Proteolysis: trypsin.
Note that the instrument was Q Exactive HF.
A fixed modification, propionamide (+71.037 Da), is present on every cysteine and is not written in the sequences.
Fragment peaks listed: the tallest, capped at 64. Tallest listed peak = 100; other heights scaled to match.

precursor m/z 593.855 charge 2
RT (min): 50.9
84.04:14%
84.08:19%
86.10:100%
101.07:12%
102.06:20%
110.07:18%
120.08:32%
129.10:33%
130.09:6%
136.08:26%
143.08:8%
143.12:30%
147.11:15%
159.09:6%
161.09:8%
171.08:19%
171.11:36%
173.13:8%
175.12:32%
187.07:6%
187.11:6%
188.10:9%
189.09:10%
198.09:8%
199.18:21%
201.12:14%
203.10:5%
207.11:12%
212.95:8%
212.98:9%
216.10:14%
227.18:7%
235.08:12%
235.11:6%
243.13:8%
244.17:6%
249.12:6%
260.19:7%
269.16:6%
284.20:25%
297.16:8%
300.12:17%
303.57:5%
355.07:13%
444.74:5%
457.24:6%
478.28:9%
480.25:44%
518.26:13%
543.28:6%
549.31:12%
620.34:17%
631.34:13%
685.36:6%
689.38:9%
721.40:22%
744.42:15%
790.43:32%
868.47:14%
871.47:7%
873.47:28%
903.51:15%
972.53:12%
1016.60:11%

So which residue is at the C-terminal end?
Lysine, symbol K.

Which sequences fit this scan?
AVLITDQSVLK [confident]

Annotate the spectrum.
147.11 [y1], 260.19 [y2], 689.38 [y6], 790.43 [y7], 903.51 [y8], 1016.60 [y9], 171.11 [b2], 284.20 [b3], 129.10 [y1-H2O], 130.09 [y1-NH3], 143.12 [a2], 84.04 [imm Q-NH3], 84.08 [imm K-NH3], 86.10 [imm L/I], 101.07 [imm Q]
Looks chimeric with: TSEFTAAFVGR [z=2] - 175.12 [y1], 189.09 [b2], 478.28 [y4], 549.31 [y5], 620.34 [y6], 721.40 [y7], 868.47 [y8]